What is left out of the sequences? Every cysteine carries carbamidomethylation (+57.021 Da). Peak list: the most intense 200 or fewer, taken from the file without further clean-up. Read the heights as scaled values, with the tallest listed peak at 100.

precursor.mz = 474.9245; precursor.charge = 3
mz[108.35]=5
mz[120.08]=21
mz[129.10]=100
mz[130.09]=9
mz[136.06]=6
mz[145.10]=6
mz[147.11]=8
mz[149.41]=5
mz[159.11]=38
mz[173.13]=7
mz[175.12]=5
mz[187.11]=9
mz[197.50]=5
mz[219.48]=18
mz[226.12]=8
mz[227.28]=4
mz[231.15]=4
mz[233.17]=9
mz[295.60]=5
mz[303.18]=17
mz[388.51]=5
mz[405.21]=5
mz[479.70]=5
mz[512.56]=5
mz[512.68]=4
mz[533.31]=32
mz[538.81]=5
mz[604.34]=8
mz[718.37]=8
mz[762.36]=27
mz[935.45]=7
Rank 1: no peptide assigned
Precursor neutral mass: 1421.752 Da

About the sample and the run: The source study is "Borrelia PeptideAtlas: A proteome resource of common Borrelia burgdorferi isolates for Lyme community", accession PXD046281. Species of origin: Borreliella burgdorferi.